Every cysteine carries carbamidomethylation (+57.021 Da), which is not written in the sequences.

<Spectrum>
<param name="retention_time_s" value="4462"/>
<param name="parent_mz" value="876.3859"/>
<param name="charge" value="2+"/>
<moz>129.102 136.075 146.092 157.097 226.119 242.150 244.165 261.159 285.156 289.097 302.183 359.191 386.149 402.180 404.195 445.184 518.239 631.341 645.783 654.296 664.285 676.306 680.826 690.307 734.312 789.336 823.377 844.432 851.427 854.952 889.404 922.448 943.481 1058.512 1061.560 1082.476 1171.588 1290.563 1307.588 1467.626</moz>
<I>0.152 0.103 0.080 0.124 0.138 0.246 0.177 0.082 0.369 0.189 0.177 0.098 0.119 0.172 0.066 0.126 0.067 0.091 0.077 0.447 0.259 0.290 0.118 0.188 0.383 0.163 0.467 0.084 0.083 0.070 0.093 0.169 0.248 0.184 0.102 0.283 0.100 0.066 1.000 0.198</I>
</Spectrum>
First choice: (carb)-LQCPQCVFGTNCPK
Est. probability: 99%
Other candidates: none close
PTMs: carbamylation on the N-terminus
Theoretical neutral mass: 1750.7589 Da
Error: -1.0 ppm
Observed mass: 1750.757 Da
Marked peaks:
y2: 244.165
y3: 404.195
y4: 518.239
y6: 676.306
y7: 823.377
y8: 922.448
y9: 1082.476
y11: 1307.588
y11^2+: 654.296
y12: 1467.626
y12^2+: 734.312
b1: 157.097
b2: 285.156
b3: 445.184
y11-17: 1290.563
y11-17^2+: 645.783
y13-18^2+: 789.336
a1: 129.102
internal-PQ: 226.119
internal-QC: 289.097
internal-QCP: 386.149

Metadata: Derived from Homo sapiens. Conditions of this sample: strain: U2OS; treatment: hydroxyurea; time: 24 h; extract: His10-SUMO-2 conjugate purification (denaturing). Cleaved with trypsin. Precursor fragmentation: HCD.